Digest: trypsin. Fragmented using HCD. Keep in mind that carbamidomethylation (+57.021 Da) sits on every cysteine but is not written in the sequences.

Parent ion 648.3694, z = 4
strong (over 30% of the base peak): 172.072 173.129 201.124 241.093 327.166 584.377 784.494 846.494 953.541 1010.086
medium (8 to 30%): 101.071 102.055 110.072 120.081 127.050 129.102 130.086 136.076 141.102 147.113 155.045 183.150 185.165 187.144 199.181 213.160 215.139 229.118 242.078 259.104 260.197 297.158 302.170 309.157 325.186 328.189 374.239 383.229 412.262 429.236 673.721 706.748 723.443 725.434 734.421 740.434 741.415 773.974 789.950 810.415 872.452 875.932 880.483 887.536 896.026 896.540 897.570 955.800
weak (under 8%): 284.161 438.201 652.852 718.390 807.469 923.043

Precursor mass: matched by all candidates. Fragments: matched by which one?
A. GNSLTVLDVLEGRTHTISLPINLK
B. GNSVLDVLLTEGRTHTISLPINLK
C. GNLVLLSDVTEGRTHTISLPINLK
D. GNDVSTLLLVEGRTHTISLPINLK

GNSLTVLDVLEGRTHTISLPINLK (A).

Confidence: high, 99%
What each peak is:
mz,ion
173.129,internal SL-CO
201.124,internal SL
953.541,y17++
584.377,y5
1010.086,y18++
172.072,b2
846.494,y15++
241.093,b3-H2O
784.494,y7
259.104,b3
129.102,y1-H2O
155.045,b2-NH3
147.113,y1
789.950,y14++
185.165,internal VL-CO
740.434,y20+++
896.026,y16++
725.434,y13++
673.721,y18+++
110.072,immonium H
260.197,y2
374.239,y3
130.086,y1-NH3
706.748,y19+++
325.186,internal PIN
102.055,immonium E
897.570,y8
215.139,internal LT
328.189,internal VLD
213.160,internal VL
187.144,internal LT-CO
429.236,internal TVLD
302.170,internal SLT
242.078,b3-NH3
229.118,internal LD
284.161,internal SLT-H2O